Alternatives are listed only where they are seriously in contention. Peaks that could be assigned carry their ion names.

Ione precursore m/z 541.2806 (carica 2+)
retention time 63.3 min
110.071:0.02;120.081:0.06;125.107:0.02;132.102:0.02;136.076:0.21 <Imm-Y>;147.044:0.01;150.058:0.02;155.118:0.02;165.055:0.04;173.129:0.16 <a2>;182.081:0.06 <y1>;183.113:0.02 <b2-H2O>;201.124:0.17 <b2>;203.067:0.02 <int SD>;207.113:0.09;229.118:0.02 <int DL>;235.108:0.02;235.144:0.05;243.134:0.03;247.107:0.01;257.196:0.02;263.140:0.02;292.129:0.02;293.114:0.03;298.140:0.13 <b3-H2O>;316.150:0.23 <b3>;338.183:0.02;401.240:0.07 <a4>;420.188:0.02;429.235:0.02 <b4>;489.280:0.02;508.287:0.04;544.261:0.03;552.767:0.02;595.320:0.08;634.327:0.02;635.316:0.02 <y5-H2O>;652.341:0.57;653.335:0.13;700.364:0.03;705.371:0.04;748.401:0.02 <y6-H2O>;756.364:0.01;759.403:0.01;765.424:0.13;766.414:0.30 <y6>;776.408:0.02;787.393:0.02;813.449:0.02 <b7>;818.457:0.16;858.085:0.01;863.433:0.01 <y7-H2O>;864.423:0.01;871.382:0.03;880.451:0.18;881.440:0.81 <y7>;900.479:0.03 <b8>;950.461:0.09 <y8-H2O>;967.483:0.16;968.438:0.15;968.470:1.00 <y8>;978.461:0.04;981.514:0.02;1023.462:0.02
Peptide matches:
#1 ISDLIRDSY (90%)
Modified residues: none | Bonds covered: 6 of 8

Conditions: Sample organism: Homo sapiens. Sample details: material: primary tumor tissue (large intestine); clinical group: colorectal adenocarcinoma; extract: HLA class I peptides (W6/32 immunoprecipitation). Peptides analyzed as is, no protease digest. The instrument was Orbitrap Ascend.